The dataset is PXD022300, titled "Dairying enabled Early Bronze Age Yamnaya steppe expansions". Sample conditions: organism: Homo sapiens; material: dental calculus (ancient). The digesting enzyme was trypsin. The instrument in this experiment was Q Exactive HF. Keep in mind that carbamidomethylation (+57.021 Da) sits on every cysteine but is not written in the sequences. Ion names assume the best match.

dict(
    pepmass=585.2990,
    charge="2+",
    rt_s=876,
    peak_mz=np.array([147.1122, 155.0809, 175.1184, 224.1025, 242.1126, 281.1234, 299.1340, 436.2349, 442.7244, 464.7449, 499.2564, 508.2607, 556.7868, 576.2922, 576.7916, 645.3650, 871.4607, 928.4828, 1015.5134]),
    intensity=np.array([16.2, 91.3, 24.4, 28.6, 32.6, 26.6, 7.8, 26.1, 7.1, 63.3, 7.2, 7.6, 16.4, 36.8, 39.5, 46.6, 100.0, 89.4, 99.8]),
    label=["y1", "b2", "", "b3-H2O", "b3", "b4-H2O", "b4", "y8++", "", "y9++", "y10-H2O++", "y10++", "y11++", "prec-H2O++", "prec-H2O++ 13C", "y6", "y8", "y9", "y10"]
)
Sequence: GPSGPQ(+0.98)GIRGDK [strong, 95%]
Chemical formula: C48H80N16O18 | Monoisotopic mass: 1168.5837 Da | Share of listed intensity explained: 96% | Neutral mass: 1168.583 Da | Stretches of unproven order: P5-Q6, G7-D11